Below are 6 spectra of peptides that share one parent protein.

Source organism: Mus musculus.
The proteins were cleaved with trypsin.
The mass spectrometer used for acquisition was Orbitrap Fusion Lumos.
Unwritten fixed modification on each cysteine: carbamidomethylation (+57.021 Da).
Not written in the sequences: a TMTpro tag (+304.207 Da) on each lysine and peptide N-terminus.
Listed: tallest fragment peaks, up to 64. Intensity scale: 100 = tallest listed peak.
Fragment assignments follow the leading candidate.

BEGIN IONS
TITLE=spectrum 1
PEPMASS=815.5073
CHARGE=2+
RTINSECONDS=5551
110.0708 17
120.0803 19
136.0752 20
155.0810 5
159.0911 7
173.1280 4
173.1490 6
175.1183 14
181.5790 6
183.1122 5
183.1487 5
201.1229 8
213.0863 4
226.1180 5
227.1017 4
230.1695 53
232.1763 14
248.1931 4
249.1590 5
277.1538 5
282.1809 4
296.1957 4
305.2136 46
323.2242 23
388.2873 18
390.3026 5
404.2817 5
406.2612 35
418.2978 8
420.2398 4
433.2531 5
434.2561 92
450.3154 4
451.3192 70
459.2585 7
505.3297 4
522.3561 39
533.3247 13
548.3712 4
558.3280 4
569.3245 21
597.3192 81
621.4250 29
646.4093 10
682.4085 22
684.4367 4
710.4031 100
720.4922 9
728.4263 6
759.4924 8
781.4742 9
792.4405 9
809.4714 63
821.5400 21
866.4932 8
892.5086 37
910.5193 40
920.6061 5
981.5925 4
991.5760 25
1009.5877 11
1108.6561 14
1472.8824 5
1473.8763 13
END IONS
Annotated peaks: 451.3192 is y1 +K, 522.3561 is y2 +A, 621.4250 is y3 +V, 720.4922 is y4 +V, 821.5400 is y5 +T, 920.6061 is y6 +V, 434.2561 is b1 +E, 597.3192 is b2 +Y, 710.4031 is b3 +L, 809.4714 is b4 +V, 910.5193 is b5 +T, 1009.5877 is b6 +V, 1108.6561 is b7 +V, 505.3297 is y2-NH3, 892.5086 is b5-H2O, 991.5760 is b6-H2O, 406.2612 is a1, 569.3245 is a2, 682.4085 is a3, 781.4742 is a4, 981.5925 is a6, 173.1280 is int(VT-CO), 183.1122 is int(VT-H2O), 201.1229 is int(VT), 249.1590 is int(YL-CO), 277.1538 is int(YL), 136.0752 is Y immonium, 305.2136 is tag ion
Best match: EYLVTVVAK
Confidence: 0.99

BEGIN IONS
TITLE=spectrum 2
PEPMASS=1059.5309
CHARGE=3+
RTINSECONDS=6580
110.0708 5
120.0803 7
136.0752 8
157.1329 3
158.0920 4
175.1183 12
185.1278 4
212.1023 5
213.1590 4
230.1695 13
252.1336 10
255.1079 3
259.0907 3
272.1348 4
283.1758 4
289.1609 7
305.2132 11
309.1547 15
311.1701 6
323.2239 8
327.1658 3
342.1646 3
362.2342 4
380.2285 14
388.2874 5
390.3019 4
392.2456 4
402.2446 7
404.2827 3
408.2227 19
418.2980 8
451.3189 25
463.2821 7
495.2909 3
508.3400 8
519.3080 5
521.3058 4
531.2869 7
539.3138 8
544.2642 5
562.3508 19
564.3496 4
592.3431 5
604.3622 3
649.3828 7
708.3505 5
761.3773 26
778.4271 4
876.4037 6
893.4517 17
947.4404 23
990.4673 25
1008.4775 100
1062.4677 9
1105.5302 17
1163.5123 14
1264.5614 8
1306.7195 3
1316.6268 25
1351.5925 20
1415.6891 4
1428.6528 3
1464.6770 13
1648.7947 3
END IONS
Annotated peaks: 175.1183 is y1 +R, 289.1609 is y2 +N, 402.2446 is y3 +I, 531.2869 is y4 +E, 761.3773 is y6 +TE, 876.4037 is y7 +D, 947.4404 is y8 +A, 1062.4677 is y9 +D, 1163.5123 is y10 +T, 1264.5614 is y11 +T, 1351.5925 is y12 +S, 1464.6770 is y13 +L, 1648.7947 is y15 +AI, 362.2342 is b1 +G, 463.2821 is b2 +T, 562.3508 is b3 +V, 649.3828 is b4 +S, 778.4271 is b5 +E, 893.4517 is b6 +D, 1008.4775 is b7 +D, 1105.5302 is b8 +P, 1316.6268 is b11 +PGG, 1415.6891 is b12 +V, 158.0920 is y1-NH3, 272.1348 is y2-NH3, 990.4673 is b7-H2O, 157.1329 is int(IA-CO), 185.1278 is int(IA), 212.1023 is int(PGG), 213.1590 is int(VI), 252.1336 is int(PPG), 259.0907 is int(EE), 309.1547 is int(PPGG), 311.1701 is int(PGGV), 408.2227 is int(PPGGV), 495.2909 is int(PGGVIA), 521.3058 is int(PPGGVI), 305.2132 is tag ion
Best match: GTVSEDDPPGGVIAILSTTDADTEEINR
Confidence: 0.99

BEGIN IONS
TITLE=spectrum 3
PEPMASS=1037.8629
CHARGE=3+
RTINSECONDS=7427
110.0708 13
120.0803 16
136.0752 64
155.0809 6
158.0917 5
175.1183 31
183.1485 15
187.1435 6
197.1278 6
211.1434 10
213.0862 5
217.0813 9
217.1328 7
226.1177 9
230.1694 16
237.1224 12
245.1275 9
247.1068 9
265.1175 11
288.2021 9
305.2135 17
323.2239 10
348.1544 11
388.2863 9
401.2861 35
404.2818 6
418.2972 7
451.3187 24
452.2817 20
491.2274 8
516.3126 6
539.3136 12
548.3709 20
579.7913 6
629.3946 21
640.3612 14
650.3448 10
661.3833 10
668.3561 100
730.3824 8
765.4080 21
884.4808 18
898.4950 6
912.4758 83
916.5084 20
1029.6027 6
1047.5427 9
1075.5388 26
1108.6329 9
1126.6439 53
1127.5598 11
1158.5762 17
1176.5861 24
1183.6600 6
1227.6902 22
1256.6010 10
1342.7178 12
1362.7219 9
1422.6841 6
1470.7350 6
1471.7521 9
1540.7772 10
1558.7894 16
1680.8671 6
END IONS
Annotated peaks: 175.1183 is y1 +R, 288.2021 is y2 +I, 401.2861 is y3 +L, 516.3126 is y4 +D, 629.3946 is y5 +I, 916.5084 is y8 +GTE, 1126.6439 is y10 +PI, 1227.6902 is y11 +T, 1342.7178 is y12 +D, 1471.7521 is y13 +E, 1558.7894 is y14 +S, 452.2817 is b1 +F, 539.3136 is b2 +S, 668.3561 is b3 +E, 765.4080 is b4 +P, 912.4758 is b5 +F, 1075.5388 is b6 +Y, 1176.5861 is b7 +T, 158.0917 is y1-NH3, 898.4950 is y8-H2O, 1108.6329 is y10-H2O, 1540.7772 is y14-H2O, 650.3448 is b3-H2O, 1158.5762 is b7-H2O, 1422.6841 is b9-H2O, 640.3612 is a3, 884.4808 is a5, 1047.5427 is a6, 183.1485 is int(PI-CO), 211.1434 is int(PI), 217.0813 is int(SE), 217.1328 is int(PF-CO), 237.1224 is int(YT-CO), 245.1275 is int(PF), 247.1068 is int(YT-H2O), 265.1175 is int(YT), 120.0803 is F immonium, 136.0752 is Y immonium, 305.2135 is tag ion
Best match: FSEPFYTYTISEDTPIGTEIDLIR
Confidence: 0.99

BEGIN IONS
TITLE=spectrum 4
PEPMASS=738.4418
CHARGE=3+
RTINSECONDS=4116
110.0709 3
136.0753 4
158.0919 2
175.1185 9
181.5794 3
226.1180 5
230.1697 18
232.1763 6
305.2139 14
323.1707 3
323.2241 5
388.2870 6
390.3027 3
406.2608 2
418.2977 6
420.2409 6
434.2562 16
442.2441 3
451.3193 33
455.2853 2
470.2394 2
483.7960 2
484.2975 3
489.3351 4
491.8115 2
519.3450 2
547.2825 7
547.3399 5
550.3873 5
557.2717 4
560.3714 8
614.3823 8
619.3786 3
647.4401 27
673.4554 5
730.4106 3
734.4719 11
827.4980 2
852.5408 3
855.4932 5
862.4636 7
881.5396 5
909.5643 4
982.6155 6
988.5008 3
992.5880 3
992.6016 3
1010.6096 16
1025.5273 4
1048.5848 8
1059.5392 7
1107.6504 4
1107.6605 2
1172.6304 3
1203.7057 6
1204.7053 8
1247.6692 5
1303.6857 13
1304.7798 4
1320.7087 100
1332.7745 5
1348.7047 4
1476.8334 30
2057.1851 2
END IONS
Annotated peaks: 451.3193 is y1 +K, 550.3873 is y2 +V, 647.4401 is y3 +P, 734.4719 is y4 +S, 881.5396 is y5 +F, 1203.7057 is y8 +PPQ, 420.2409 is b1 +D, 852.5408 is b2 +K, 909.5643 is b3 +G, 455.2853 is b3(2+), 1010.6096 is b4 +T, 1107.6605 is b5 +P, 1204.7053 is b6 +P, 1332.7745 is b7 +Q, 992.6016 is b4-H2O, 982.6155 is a4, 1304.7798 is a7, 323.1707 is int(PPQ), 470.2394 is int(PPQF), 557.2717 is int(PPQFS), 305.2139 is tag ion
Best match: DKGTPPQFSPVK
Confidence: 0.99
Probably co-isolated: LAAIQESGVER, 2+, precursor 738.92. Ions: 175.1185 is y1, 489.3351 is b2, 547.2825 is y5, 560.3714 is b3, 673.4554 is b4, 988.5008 is y9, 1059.5392 is y10

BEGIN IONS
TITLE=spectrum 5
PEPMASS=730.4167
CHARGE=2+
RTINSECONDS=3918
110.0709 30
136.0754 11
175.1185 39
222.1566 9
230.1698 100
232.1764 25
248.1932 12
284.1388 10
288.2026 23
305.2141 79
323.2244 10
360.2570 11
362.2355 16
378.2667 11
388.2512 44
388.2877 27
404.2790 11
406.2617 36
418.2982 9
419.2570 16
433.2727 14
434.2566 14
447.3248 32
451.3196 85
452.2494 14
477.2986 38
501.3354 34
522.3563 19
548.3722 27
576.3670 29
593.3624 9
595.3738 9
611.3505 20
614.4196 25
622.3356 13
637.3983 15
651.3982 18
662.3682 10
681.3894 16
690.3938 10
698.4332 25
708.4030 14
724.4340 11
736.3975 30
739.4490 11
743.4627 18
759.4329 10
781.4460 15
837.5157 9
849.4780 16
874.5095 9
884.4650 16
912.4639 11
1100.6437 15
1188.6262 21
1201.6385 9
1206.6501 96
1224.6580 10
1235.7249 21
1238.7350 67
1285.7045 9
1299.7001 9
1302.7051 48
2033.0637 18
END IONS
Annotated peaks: 451.3196 is y1 +K, 611.3505 is y2 +C, 724.4340 is y3 +L, 884.4650 is y4 +C, 406.2617 is b1 +T, 477.2986 is b2 +A, 576.3670 is b3 +V, 736.3975 is b4 +C, 849.4780 is b5 +L, 378.2667 is a1, 548.3722 is a3, 708.4030 is a4, 305.2141 is tag ion
Best match: TAVCLCK
Confidence: 0.99

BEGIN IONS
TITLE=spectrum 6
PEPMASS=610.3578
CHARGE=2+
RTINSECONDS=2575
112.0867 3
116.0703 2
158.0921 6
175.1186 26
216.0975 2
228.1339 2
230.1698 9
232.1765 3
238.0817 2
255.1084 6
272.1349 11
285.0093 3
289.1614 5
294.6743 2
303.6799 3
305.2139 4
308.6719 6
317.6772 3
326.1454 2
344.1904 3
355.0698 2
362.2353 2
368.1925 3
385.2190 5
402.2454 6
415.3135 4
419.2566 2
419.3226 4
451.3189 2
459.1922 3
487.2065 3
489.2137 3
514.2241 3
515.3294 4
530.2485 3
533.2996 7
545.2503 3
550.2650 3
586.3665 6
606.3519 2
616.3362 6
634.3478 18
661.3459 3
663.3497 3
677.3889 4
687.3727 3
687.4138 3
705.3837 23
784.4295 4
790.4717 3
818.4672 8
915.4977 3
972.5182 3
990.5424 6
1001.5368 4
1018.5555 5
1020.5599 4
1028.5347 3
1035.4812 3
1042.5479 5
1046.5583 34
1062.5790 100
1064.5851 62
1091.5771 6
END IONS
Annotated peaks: 175.1186 is y1 +R, 289.1614 is y2 +N, 402.2454 is y3 +L, 515.3294 is y4 +I, 586.3665 is y5 +A, 687.4138 is y6 +T, 362.2353 is b1 +G, 419.2566 is b2 +G, 533.2996 is b3 +N, 634.3478 is b4 +T, 705.3837 is b5 +A, 818.4672 is b6 +I, 158.0921 is y1-NH3, 272.1349 is y2-NH3, 385.2190 is y3-NH3, 784.4295 is y7-NH3, 616.3362 is b4-H2O, 687.3727 is b5-H2O, 606.3519 is a4, 677.3889 is a5, 790.4717 is a6, 112.0867 is R-NH3 immonium, 305.2139 is tag ion
Best match: GGNTAILNR
Confidence: 0.99

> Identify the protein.
FAT atypical cadherin 1 (Fat1, A0A1L1SQU7).